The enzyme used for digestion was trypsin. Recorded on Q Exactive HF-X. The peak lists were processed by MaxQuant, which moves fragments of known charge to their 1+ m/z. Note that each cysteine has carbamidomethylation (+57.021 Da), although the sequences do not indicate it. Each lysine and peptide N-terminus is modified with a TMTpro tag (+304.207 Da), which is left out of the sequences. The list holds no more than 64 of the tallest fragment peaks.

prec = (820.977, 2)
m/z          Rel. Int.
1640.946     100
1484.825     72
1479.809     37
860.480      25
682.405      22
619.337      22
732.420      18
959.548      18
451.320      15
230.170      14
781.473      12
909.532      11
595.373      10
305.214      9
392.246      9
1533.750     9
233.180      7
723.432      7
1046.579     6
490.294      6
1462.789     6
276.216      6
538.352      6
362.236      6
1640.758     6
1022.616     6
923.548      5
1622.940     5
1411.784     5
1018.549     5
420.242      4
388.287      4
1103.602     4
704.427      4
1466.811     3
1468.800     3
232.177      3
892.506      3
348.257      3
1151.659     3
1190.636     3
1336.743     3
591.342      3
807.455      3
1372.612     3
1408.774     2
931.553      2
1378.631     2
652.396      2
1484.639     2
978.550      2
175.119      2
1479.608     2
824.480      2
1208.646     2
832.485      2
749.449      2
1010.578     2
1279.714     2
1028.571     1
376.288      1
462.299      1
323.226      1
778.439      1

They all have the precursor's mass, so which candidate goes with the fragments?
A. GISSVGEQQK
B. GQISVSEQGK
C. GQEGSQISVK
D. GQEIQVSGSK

(D)
Count the b and y ions that match: 4 for A, 6 for B, 8 for C and 18 for D.

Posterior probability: 99%
Matched peaks:
1640.946	parent
860.480	b5
682.405	y4
619.337	b3
732.420	b4
959.548	b6
451.320	y1
781.473	y5
909.532	y6
595.373	y3
305.214	tag ion
1046.579	b7
490.294	b2
538.352	y2
362.236	b1
1022.616	y7
1103.602	b8
704.427	a4
892.506	y6-NH3
1151.659	y8
1190.636	b9
591.342	a3
931.553	a6
832.485	a5
1279.714	y9
1028.571	b7-H2O
462.299	a2